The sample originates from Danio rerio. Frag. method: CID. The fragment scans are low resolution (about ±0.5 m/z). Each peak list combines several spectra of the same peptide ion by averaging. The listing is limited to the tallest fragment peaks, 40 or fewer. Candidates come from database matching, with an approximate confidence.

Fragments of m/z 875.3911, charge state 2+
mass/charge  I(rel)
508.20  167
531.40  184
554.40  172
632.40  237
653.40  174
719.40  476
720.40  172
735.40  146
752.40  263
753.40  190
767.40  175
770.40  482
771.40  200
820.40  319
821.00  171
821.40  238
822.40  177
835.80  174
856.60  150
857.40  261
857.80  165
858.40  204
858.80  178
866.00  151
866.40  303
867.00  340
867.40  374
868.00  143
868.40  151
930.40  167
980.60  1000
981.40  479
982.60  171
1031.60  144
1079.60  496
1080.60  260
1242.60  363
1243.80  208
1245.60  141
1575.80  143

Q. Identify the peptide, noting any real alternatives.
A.
- DTSGFYVC[Carbamidomethyl]TSTNEIR 0.99

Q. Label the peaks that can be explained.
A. y4 (531.40), y5 (632.40), y6 (719.40), y7 (820.40), y8 (980.60), y9 (1079.60), y10 (1242.60), y13++ (767.40), b5 (508.20), b7 (770.40), b8 (930.40), b9 (1031.60), b14 (1575.80), b6-H2O (653.40), b7-H2O (752.40), p-H2O++ (866.40), y6 isotope (720.40), b7 isotope (771.40), y8 isotope (981.40), y9 isotope (1080.60)

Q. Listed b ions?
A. b5, b7, b8, b9 and b14.

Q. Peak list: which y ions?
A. y4, y5, y6, y7, y8, y9, y10 and y13.

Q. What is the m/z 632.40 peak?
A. Ion: y5. m/z: 632.40. Corresponds to the last 5 residues (TNEIR), charge 1+.